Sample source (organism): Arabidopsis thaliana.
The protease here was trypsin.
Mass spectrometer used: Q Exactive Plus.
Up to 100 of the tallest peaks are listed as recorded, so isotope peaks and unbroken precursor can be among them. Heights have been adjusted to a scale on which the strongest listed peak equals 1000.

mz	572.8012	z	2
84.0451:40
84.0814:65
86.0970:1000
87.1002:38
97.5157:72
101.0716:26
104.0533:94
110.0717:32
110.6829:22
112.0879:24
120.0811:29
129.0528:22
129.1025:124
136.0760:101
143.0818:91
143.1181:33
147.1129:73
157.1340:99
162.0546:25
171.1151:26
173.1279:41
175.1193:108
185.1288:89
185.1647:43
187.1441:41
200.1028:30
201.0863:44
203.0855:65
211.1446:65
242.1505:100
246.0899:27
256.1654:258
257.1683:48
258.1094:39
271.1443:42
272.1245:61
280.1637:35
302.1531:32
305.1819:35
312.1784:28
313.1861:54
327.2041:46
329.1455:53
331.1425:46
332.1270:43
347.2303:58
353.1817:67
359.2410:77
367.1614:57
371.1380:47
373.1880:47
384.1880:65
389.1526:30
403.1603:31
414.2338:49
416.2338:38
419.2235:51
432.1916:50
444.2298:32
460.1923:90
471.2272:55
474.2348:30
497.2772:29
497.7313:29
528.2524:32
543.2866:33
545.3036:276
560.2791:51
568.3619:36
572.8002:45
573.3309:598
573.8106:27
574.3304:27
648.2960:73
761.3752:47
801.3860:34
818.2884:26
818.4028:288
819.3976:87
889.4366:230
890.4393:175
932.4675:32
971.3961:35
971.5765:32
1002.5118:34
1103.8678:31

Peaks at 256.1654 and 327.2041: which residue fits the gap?
That is a gap of 71.0387, so it matches alanine (A) (residue mass 71.0371).

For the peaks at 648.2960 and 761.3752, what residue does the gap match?
The match is leucine or isoleucine (L/I): gap 113.0792, residue mass 113.0841.

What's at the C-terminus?
K = lysine.

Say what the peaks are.
147.1129 y1 | 305.1819 y3 | 419.2235 y4 | 648.2960 y6 | 761.3752 y7 | 818.4028 y8 | 889.4366 y9 | 1002.5118 y10 | 143.0818 b2 | 256.1654 b3 | 327.2041 b4 | 129.1025 y1-H2O | 572.8002 p²⁺ | 157.1340 int. AI-CO | 185.1288 int. AI | 242.1505 int. IAG | 313.1861 int. AIAG | 84.0814 K-NH3 immonium | 86.0970 L/I immonium | 87.1002 L/I immonium isotope | 257.1683 b3 isotope | 890.4393 y9 isotope

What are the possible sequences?
AAIAGINDNTGK
ID confidence: high, 99%
Other possibilities: nothing close

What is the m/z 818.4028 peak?
Peak at m/z 818.4028, assigned y8: the last 8 residues (GINDNTGK), charge 1+.

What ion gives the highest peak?
At m/z 86.0970: L/I immonium, corresponding to the immonium ion of leucine or isoleucine.

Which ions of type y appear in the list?
y1, y3, y4, y6, y7, y8, y9 and y10.